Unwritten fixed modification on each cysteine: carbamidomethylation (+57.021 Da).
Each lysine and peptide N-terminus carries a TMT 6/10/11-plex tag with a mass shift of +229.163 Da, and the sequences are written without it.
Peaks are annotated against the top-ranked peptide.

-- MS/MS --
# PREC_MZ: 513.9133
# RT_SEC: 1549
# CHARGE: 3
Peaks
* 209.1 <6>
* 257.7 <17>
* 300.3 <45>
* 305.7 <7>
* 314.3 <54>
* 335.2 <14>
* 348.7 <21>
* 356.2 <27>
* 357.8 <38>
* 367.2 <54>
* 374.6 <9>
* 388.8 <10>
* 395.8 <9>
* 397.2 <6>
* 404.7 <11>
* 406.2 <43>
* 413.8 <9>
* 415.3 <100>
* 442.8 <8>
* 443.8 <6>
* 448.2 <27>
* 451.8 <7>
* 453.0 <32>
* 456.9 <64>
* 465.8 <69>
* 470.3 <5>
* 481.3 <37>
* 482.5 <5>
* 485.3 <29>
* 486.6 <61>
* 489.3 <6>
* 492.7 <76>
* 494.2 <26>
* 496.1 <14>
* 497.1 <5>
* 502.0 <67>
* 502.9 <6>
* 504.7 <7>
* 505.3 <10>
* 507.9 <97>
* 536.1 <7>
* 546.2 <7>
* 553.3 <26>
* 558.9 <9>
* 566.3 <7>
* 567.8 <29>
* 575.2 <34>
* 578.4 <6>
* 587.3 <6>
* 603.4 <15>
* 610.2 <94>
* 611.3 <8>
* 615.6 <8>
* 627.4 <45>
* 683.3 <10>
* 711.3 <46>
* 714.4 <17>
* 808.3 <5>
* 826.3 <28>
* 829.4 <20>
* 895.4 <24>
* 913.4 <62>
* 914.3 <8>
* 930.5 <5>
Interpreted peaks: b5 2+ = 415.3; precursor-H2O 3+ = 507.9; y5 = 610.2; b6 2+ = 465.8; b6-H2O 2+ or y8 2+ = 456.9; y8 = 913.4; b3 2+ = 314.3; b1 = 367.2; y6 = 711.3; b3 = 627.4; y3 = 406.2; b4 2+ = 357.8; b8 2+ = 567.8; b7-H2O 2+ = 485.3; y7 = 826.3; y8-H2O 2+ = 448.2; y6 2+ = 356.2; b7 2+ = 494.2; y4 = 553.3; y8-H2O = 895.4; b5 = 829.4; b2 2+ = 257.7; b4 = 714.4; b9 2+ = 603.4; y2 = 335.2; y7-H2O 2+ = 404.7; b10 2+ = 683.3; y7 2+ = 413.8; b8-H2O 2+ = 558.9; y8 isotope = 914.3; y5 isotope = 611.3; y5 2+ = 305.7; y4-NH3 = 536.1; y10 2+ = 587.3; y10-H2O 2+ = 578.4; b6 = 930.5; y7-H2O = 808.3
ID: HFLSDTGM[+15.9949]ACR
Match confidence: secure
Mods: oxidation on M8
Elemental formula: C61[13C]4H103N18[15N]O20S2
Intensity explained: 69%
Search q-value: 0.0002
Species: Homo sapiens
Stretches of unproven order: none

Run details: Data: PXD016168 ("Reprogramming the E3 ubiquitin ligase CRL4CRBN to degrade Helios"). Taxon: Homo sapiens. The enzyme used for digestion was trypsin. Recorded with CID fragmentation (instrument: Orbitrap Fusion Lumos). Fragment m/z values are accurate only to about 0.5.